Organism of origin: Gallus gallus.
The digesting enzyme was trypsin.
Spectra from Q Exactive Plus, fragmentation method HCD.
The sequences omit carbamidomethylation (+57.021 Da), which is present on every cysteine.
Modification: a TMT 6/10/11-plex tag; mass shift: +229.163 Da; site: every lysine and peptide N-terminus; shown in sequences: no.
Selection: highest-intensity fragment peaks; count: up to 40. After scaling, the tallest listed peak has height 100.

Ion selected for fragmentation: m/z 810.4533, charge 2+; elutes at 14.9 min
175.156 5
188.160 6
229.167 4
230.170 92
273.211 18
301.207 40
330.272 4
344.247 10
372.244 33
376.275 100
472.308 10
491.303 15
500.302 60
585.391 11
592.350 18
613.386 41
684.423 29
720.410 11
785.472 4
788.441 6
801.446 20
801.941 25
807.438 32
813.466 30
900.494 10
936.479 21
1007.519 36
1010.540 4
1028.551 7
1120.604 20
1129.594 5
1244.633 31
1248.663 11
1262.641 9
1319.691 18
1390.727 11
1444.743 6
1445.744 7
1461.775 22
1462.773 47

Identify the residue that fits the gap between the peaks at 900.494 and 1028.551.
Difference 128.057, in line with glutamine (Q) (residue mass 128.059).

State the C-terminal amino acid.
Lysine (K)

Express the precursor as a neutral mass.
The calculation (m/z − 1.00728) × 2 returns 1618.892 Da.

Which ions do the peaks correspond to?
y1 at 376.275; tag ion at 230.170; b3 at 500.302; b4 at 613.386; b1 at 301.207; y7 at 1007.519; b2 at 372.244; y5 at 807.438; b10 at 1244.633; b6 at 813.466; b5 at 684.423; precursor-NH3++ at 801.941; y6 at 936.479; y8 at 1120.604; precursor-H2O++ at 801.446; y3 at 592.350; a1 at 273.211; y10 at 1319.691; y2 at 491.303; y9 at 1248.663; a4 at 585.391; y4 at 720.410; a3 at 472.308; b7 at 900.494; a2 at 344.247; b8 at 1028.551; b9 at 1129.594; b8-H2O at 1010.540; a6 at 785.472

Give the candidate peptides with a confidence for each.
AAQLAESQTDK
Posterior probability: 99%

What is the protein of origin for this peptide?
Wings apart-like protein homolog (WAPL, A0A8V0Y6K3), residues 1105 to 1115.

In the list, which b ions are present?
b1, b2, b3, b4, b5, b6, b7, b8, b9 and b10.

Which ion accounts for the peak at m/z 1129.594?
Peak at m/z 1129.594, assigned b9: the first 9 residues (AAQLAESQT), charge 1+.

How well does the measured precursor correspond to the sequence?
Computed m/z 810.4539, giving -0.7 ppm error.